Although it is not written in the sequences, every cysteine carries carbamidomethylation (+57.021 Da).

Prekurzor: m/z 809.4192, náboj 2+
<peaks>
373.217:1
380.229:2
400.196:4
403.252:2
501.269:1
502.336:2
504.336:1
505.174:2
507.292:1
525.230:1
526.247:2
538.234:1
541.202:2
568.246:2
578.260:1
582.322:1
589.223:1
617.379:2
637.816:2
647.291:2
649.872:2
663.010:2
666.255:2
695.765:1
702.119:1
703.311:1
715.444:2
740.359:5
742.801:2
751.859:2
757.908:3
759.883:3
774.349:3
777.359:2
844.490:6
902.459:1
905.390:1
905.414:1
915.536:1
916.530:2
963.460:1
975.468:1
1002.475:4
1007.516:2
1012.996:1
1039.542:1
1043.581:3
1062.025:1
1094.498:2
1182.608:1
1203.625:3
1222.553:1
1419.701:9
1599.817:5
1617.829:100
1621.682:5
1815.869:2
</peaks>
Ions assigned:
y3: 502.34
b6: 703.31
y5: 715.44
y12++: 759.88
b7: 774.35
y6: 844.49
y7: 915.54
b9: 1002.48
y8: 1043.58
y9: 1203.63
y11: 1419.70
parent: 1617.83
Peptide candidates: {"VVESCQAEVNK(+86.04)LR": "fairly high"}
Formula: C67H116N20O24S | Error: +2.9 ppm | Intensity explained: 62% | Backbone bonds with an ion: 9 of 12 | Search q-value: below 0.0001 | Organism: Mus musculus | Measured neutral mass: 1616.824 Da | Order taken from the database: E3-S4, K11-R13

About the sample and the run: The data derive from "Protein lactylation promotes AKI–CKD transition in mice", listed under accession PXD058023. The material is from Mus musculus. Experimental condition: material: kidney. Protease for the digest: trypsin. Which instrument? timsTOF Pro. Fragment m/z values are singly charged equivalents where a charge could be assigned, and as recorded otherwise.